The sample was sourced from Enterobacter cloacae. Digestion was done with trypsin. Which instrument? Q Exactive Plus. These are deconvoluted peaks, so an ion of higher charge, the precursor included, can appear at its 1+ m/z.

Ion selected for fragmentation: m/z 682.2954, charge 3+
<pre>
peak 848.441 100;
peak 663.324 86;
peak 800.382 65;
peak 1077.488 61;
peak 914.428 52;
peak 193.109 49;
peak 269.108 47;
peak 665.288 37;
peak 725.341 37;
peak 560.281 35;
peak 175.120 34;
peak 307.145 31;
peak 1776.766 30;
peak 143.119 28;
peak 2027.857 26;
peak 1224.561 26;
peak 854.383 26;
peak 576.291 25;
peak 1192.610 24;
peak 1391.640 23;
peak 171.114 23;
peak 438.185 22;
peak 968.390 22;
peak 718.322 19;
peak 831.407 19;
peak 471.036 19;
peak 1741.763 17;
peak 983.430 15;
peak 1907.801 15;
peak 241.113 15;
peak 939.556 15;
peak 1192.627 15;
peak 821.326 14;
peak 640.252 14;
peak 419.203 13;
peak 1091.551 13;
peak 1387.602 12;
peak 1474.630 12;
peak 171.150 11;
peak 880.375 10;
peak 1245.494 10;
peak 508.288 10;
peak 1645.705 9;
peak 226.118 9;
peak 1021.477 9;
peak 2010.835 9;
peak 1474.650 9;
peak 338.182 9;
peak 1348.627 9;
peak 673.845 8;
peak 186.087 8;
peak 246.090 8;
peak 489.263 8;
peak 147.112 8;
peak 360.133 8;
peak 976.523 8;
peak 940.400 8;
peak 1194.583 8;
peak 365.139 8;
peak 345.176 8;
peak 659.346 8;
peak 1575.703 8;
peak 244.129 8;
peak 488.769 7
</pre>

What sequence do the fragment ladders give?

The precursor ion at m/z 682.2954 carries charge 3+, so its neutral mass is 2043.864 Da.

With water plus a proton (19.018) as the starting point, the y ladder from the C-terminus reads:
y1 175.120: +156.102 = R
y3 489.263: +314.143 = a mass that would fit Q + W
y4 576.291: +87.028 = S
y5 663.324: +87.033 = S
y6 800.382: +137.058 = H
y7 914.428: +114.046 = N
y8 1077.488: +163.060 = Y
y9 1224.561: +147.073 = F
y11 1474.650: +250.089 = a mass that would fit S + Y
y12 1575.703: +101.053 = T
y14 1776.766: +201.063 = a mass that would fit N + S
y15 1907.801: +131.035 = M
Difference between MH+ and the last y ion: 137.07 = H

Reading from the N-terminal end, the b series starts at a proton (1.007):
b2 269.108: +268.101 = a mass that would fit H + M
b 821.326: +552.218 = residues left unassigned
b 968.390: +147.064 = F
b 1245.494: +277.104 = a mass that would fit N + Y

These steps get as far as HM{201.063}T{250.089}FYNHSS{314.143}R, leaving the gaps open.

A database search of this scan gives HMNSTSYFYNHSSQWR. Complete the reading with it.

201.063: NS, 201.075 by calculation
250.089: SY, 250.095 by calculation
314.143: QW, 314.138 by calculation
Total: 2043.865 Da calculated, 2043.864 Da from the precursor.

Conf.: 0.99
Marked peaks: 175.120 (y1) | 489.263 (y3) | 576.291 (y4) | 663.324 (y5) | 800.382 (y6) | 914.428 (y7) | 1077.488 (y8) | 1224.561 (y9) | 1387.602 (y10) | 1474.650 (y11) | 1575.703 (y12) | 1776.766 (y14) | 1907.801 (y15) | 269.108 (b2) | 821.326 (b7) | 968.390 (b8) | 1245.494 (b10) | 1645.705 (y13-NH3) | 880.375 (y14-NH3(2+)) | 365.139 (b3-H2O) | 640.252 (b6-H2O) | 241.113 (a2) | 940.400 (a8) | 246.090 (MN internal)